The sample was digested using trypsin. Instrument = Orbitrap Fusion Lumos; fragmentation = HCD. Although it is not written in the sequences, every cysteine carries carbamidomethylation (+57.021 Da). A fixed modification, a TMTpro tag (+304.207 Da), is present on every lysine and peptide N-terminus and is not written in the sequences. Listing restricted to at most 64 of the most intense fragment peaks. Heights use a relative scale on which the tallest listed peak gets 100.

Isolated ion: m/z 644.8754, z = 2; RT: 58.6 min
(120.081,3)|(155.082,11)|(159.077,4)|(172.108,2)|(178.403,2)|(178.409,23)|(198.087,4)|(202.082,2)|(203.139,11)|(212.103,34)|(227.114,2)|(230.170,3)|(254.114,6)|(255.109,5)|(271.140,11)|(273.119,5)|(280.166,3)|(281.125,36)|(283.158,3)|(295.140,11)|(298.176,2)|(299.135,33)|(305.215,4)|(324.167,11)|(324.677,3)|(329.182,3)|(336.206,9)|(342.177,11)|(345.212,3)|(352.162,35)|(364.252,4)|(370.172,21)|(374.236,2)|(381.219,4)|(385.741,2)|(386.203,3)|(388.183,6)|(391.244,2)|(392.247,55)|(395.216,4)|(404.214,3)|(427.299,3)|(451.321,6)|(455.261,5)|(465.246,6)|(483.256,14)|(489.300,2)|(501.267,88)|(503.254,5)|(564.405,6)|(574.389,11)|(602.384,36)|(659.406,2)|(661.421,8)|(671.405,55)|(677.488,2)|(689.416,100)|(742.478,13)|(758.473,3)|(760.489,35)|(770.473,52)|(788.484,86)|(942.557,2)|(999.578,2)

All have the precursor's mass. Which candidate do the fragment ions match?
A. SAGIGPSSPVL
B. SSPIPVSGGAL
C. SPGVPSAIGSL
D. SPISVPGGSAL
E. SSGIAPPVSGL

D.

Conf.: 0.99
Assignments:
- int. PG, 155.082
- int. SA, 159.077
- int. GGS, 202.082
- y2, 203.139
- int. PGG, 212.103
- int. GGSA, 273.119
- int. PIS-H2O, 280.166
- int. PIS, 298.176
- int. PGGS, 299.135
- cleaved tag, 305.215
- y4-H2O, 329.182
- a1, 364.252
- int. PGGSA, 370.172
- y5-H2O, 386.203
- b1, 392.247
- y5, 404.214
- y6-H2O, 483.256
- b2, 489.300
- y6, 501.267
- a3, 574.389
- b3, 602.384
- a4, 661.421
- b4-H2O, 671.405
- b4, 689.416
- a5, 760.489
- b5-H2O, 770.473
- b5, 788.484
- b7, 942.557
- b8, 999.578